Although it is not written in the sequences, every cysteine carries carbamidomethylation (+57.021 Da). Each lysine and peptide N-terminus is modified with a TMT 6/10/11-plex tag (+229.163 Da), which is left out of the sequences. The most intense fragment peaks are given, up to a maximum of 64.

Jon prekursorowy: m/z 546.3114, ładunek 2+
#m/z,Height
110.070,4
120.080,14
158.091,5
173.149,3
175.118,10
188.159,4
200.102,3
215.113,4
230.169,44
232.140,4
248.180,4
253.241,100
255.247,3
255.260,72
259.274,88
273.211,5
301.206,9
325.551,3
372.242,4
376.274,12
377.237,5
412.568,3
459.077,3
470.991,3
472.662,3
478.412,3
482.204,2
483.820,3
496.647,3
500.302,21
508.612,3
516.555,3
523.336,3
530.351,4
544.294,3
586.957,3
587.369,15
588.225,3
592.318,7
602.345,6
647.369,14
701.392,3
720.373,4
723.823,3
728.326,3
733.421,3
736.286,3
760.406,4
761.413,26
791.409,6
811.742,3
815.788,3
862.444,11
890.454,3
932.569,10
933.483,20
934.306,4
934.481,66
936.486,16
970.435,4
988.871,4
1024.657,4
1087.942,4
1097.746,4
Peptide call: AAQFNVGR
Confidence: 0.99
Formula: C45[13C]4H79N14[15N]O13
Monoisotopic mass: 1090.6086 Da
Mass error: -0.4 ppm
Intensity explained: 25%
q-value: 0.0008
Marked peaks: 230.17 = tag ion; 761.41 = b5; 500.30 = b3; 120.08 = F immonium; 647.37 = b4; 175.12 = y1; 301.21 = b1; 592.32 = y5; 791.41 = y7; 158.09 = y1-NH3; 273.21 = a1; 372.24 = b2; 720.37 = y6; 232.14 = y2; 215.11 = y2-NH3; 733.42 = a5

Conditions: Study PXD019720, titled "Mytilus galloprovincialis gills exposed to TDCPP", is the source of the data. Taxonomy: Mytilus galloprovincialis. Conditions of this sample: run type: fraction series; material: gills; mixed conditions: control, solvent control (acetone) and TDCPP 10 µg/L at 7 and 28 days; extract: high pH reversed-phase peptide fraction; fraction: fraction 6. Cleavage enzyme: trypsin. Analysis was carried out on LTQ Orbitrap Elite.